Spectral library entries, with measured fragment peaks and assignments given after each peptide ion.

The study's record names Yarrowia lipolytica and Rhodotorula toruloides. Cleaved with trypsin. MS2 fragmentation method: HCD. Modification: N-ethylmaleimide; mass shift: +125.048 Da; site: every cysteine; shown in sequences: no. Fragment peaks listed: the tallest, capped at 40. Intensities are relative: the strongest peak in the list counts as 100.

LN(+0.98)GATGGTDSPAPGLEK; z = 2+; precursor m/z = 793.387
(147.112 11) [y1]|(214.117 18)|(244.092 22) [N(+0.98)GA internal]|(276.154 16) [y2]|(311.170 14)|
(327.128 14)|(329.180 13) [a4]|(357.174 11) [b4]|(382.209 8)|(397.207 14) [PGLE internal]|
(440.213 16) [b5-H2O]|(543.312 100) [y5]|(602.825 43)|(686.867 55)|(711.401 38) [y7]|
(720.309 16)|(721.376 13)|(727.843 8) [y16-H2O 2+]|(733.376 12)|(736.850 13) [y16 2+]|
(743.889 10)|(748.309 15)|(765.369 23)|(775.367 11)|(784.381 37) [prec-H2O 2+]|
(788.336 11) [b9]|(798.433 33) [y8]|(875.371 9) [b10]|(913.491 48)|(1014.505 14) [y10]|
(1025.456 9) [b12-H2O]|(1043.460 27) [b12]|(1050.571 8)|(1071.529 40) [y11]|(1107.579 8)|
(1128.550 92) [y12]|(1204.640 60)|(1229.596 55) [y13]|(1300.637 8) [y14]|(1372.734 10)
ID confidence: 98%

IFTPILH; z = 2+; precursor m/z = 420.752
(110.071 11) [H immonium]|(120.080 58) [F immonium]|(136.075 3)|(148.223 7)|(156.076 71) [y1]|
(181.097 4) [TP-H2O internal]|(183.149 8) [PI-CO internal]|(199.107 3) [TP internal]|(211.144 13) [PI internal]|(221.128 5) [FT-CO internal]|
(233.164 100) [a2]|(240.152 15) [y4 2+]|(249.123 7) [FT internal]|(251.149 6) [y2-H2O]|(261.159 39) [b2]|
(269.160 57) [y2]|(281.670 14) [y5-H2O 2+]|(290.676 4) [y5 2+]|(294.181 6) [TPI-H2O internal]|(312.191 21) [TPI internal]|
(324.228 14) [PIL internal]|(352.211 6)|(355.205 24) [y6-H2O 2+]|(362.207 7) [b3]|(382.243 9) [y3]|
(397.282 6)|(407.265 4)|(411.747 10) [prec-H2O 2+]|(425.275 21) [TPIL internal]|(441.251 3) [b4-H2O]|
(479.297 63) [y4]|(536.318 4)|(544.333 3)|(554.332 14) [b5-H2O]|(562.333 9) [y5-H2O]|
(572.342 5) [b5]|(580.344 70) [y5]|(590.328 12)|(709.401 31) [y6-H2O]|(727.411 24) [y6]
ID confidence: 95%

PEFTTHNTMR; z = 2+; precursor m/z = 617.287
(110.070 7) [H immonium]|(120.080 9) [F immonium]|(136.075 5)|(175.118 16) [y1]|(178.323 12)|
(199.107 53) [a2]|(227.101 85) [b2]|(231.112 4)|(249.126 4)|(306.159 4) [y2]|
(329.656 7) [y5 2+]|(371.177 5) [y6-H2O 2+]|(374.170 25) [b3]|(380.181 9) [y6 2+]|(407.206 10) [y3]|
(430.705 8) [y7 2+]|(433.219 8)|(457.207 9) [b4-H2O]|(475.218 5) [b4]|(495.234 7) [y8-H2O 2+]|
(504.239 63) [y8 2+]|(521.249 31) [y4]|(546.303 6)|(550.753 5)|(558.253 7) [b5-H2O]|
(559.754 16) [y9-H2O 2+]|(568.761 24) [y9 2+]|(577.776 4)|(595.274 4)|(599.276 23)|
(608.282 25) [prec-H2O 2+]|(658.309 49) [y5]|(759.354 63) [y6]|(860.403 66) [y7]|(989.469 5) [y8-H2O]|
(990.458 5)|(1007.471 100) [y8]|(1118.489 4)|(1119.491 5) [y9-NH3]|(1136.513 35) [y9]
ID confidence: 99%

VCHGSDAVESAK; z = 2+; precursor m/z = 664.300
(110.070 12) [H immonium]|(129.101 6) [y1-H2O]|(130.085 5) [y1-NH3]|(147.112 11) [y1]|(178.309 4)|
(178.327 4)|(195.087 4) [HG internal]|(218.149 6) [y2]|(288.145 4)|(300.136 12) [a2]|
(305.181 12) [y3]|(306.155 8)|(328.131 4) [b2]|(366.122 6) [CH internal]|(434.223 6) [y4]|
(465.190 13) [b3]|(491.730 7) [y10-H2O 2+]|(500.737 100) [y10 2+]|(567.250 3)|(584.786 3)|
(597.244 5)|(600.344 3)|(604.325 5) [y6]|(614.766 54) [y11 2+]|(631.647 14)|
(655.298 8) [prec-H2O 2+]|(667.728 3)|(696.302 3)|(719.360 4) [y7]|(724.272 3) [b6]|
(795.306 9) [b7]|(806.389 10) [y8]|(836.349 3)|(863.409 49) [y9]|(894.375 8) [b8]|
(1000.465 28) [y10]|(1023.418 7) [b9]|(1092.437 4) [b10-H2O]|(1163.464 3)|(1181.488 4) [b11]
ID confidence: 99%